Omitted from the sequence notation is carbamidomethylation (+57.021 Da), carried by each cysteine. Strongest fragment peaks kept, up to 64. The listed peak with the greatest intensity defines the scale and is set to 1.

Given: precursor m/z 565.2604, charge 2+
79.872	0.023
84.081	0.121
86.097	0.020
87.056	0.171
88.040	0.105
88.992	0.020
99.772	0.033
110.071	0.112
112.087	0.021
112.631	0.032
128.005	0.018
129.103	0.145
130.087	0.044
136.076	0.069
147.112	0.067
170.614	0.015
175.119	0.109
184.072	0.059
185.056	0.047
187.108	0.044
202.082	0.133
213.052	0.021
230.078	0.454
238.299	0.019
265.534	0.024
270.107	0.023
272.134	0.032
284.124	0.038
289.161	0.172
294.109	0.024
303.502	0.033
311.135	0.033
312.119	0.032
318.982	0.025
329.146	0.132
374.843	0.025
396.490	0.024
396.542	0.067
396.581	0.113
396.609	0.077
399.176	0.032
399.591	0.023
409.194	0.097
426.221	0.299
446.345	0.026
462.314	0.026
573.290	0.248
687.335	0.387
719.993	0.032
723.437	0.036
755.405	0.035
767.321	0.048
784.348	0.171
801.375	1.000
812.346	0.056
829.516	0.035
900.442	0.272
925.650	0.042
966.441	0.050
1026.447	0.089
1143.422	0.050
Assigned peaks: 87.056 -> a1, 88.040 -> immonium D, 110.071 -> immonium H, 112.087 -> immonium R-NH3, 175.119 -> y1, 202.082 -> a2, 213.052 -> b2-NH3, 230.078 -> b2, 272.134 -> y2-NH3, 289.161 -> y2, 311.135 -> b3-H2O, 312.119 -> b3-NH3, 329.146 -> b3, 399.176 -> int NFH, 409.194 -> y3-NH3, 426.221 -> y3, 573.290 -> y4, 687.335 -> y5, 784.348 -> y6-NH3, 801.375 -> y6, 900.442 -> y7
Peptide matches:
  NDVNNFHNR (99%)
Elemental formula: C46H68N18O16
Calculated mass: 1128.5061 Da
Explained intensity: 69%
Cleavages seen: 7 of 8
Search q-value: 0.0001
Order not shown by the fragments: N1-D2

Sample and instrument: The sample was taken from Schistosoma mansoni. The sample: material: esophageal fragment; time: adult, 45 days after mouse infection. Digested with trypsin.